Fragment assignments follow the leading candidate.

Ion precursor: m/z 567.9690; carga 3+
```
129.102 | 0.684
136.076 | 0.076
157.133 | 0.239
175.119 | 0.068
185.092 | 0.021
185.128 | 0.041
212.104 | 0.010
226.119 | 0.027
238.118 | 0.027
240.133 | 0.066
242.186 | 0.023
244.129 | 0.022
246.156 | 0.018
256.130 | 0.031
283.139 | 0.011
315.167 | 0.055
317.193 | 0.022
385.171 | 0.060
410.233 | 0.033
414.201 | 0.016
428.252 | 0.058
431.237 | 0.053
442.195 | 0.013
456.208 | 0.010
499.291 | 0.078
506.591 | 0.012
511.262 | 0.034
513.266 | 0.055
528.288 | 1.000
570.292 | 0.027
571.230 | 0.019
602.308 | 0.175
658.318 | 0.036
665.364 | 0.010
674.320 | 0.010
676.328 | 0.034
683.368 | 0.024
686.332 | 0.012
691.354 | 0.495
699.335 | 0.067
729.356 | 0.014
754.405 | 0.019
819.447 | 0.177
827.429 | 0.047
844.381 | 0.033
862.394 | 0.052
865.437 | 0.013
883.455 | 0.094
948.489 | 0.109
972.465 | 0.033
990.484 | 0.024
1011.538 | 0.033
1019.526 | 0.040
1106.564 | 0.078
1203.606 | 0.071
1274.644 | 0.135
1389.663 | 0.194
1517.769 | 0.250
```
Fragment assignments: {"y1": 175.119, "y2": 246.156, "y3": 317.193, "y4": 431.237, "y5": 528.288, "y6": 691.354, "y7": 819.447, "y7 2+": 410.233, "y8": 948.489, "y9": 1019.526, "y10": 1106.564, "y11": 1203.606, "y11 2+": 602.308, "y12": 1274.644, "y13": 1389.663, "y14": 1517.769, "y14 3+": 506.591, "b2": 185.128, "b4": 428.252, "b5": 499.291, "b7": 683.368, "b8": 754.405, "b9": 883.455, "b10": 1011.538, "y4-NH3": 414.201, "y5-NH3": 511.262, "y5-NH3 2+": 256.130, "y6-NH3": 674.320, "y13-H2O 2+": 686.332, "b7-H2O": 665.364, "b9-H2O": 865.437, "a2": 157.133, "internal-PS": 185.092, "internal-PN": 212.104, "internal-LK": 242.186, "internal-KD": 244.129, "internal-PNA": 283.139, "internal-KDA": 315.167, "internal-PSAE": 385.171, "internal-PSAEK": 513.266, "internal-PSAEKY": 676.328, "immonium Y": 136.076}
Peptide: ALKDAPSAEKYPNAAR - 0.99
Modifications: none | Precursor error: +0.3 ppm | Share of listed intensity explained: 77% | Bonds covered: 14 of 15 | Taxon: Sordaria macrospora

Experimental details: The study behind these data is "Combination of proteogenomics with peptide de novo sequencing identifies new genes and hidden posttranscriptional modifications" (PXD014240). Sampled organism(s): Sordaria macrospora. Sample details: strain: R19027 (wild type); genotype: wild type; genome: PRJNA391581; material: mycelium; time: 7 days; medium: BMM liquid medium; method: trypsin digestion, pH 8. Digestion was done with trypsin.